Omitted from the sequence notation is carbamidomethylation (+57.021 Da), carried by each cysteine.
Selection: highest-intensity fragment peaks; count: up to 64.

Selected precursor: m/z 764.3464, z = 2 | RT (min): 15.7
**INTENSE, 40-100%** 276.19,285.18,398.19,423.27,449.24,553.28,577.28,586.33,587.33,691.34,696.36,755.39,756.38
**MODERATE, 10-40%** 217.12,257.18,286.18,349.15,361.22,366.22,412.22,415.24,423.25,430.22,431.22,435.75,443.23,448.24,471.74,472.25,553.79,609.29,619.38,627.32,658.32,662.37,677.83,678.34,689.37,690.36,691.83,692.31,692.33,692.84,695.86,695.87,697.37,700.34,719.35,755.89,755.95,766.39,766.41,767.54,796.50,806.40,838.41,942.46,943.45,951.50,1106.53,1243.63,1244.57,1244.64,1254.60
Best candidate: HFYELHDYFEK, 99%
Molecular formula: C74H94N16O20; Calculated monoisotopic mass: 1526.6830 Da; Mass error: -3.1 ppm; Share of listed intensity explained: 50%; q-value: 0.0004; Measured neutral mass: 1526.678 Da; Residues whose order the peaks leave open: H6-D7
Fragment matches:
a2 257.18
y2 276.19
b2 285.18
y3 423.27
b3-H2O 430.22
b3 448.24
b7^2 471.74
b8^2 553.28
b4 577.28
y4 586.33
y4 13C 587.33
a5 662.37
b5 690.36
b10^2 691.34
y10^2 695.86
parent-H2O^2 755.39
y6 838.41
b7 942.46
b7 13C 943.45
y7 951.50
y9 1243.63
y9 13C 1244.57

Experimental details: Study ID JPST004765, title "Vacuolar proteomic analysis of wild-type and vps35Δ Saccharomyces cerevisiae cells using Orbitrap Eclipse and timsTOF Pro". Species of origin: Saccharomyces cerevisiae. Sample conditions: strain: BY4741; material: isolated vacuoles; genotype: wild type; time: stationary phase. Enzymatic digestion was performed using trypsin. Expect fragment mass errors of up to 0.5 m/z.